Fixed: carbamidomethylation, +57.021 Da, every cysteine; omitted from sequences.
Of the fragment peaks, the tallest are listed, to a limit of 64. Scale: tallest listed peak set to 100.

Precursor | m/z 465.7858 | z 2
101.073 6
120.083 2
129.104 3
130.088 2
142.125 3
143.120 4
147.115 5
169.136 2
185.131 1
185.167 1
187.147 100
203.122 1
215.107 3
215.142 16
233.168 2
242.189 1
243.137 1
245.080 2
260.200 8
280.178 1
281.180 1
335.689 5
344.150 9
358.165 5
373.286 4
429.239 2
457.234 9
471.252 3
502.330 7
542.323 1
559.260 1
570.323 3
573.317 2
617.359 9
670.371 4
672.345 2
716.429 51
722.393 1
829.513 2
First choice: TIVDELLK
Confidence in the match: leaning, 70%
Other candidates: TLVDELLK (doubtful, 30%)
Observed mass: 929.557 Da
Labelled peaks (best match): y1-H2O at 129.10; y1-NH3 at 130.09; y1 at 147.12; a2 at 187.15; internal VD at 215.11; b2 at 215.14; y2-H2O at 242.19; internal EL at 243.14; internal DE at 245.08; y2 at 260.20; internal VDE at 344.15; internal DEL at 358.17; y3 at 373.29; b4 at 429.24; internal IVDE at 457.23; internal DELL at 471.25; y4 at 502.33; y5 at 617.36; y6 at 716.43; y7 at 829.51

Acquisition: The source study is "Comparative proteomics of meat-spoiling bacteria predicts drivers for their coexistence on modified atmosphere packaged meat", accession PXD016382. Recorded for this sample: material: bacterial cells; medium: meat simulation medium; time: exponential growth phase. Peptides were generated by digestion with trypsin. Acquired on Q Exactive HF-X with HCD.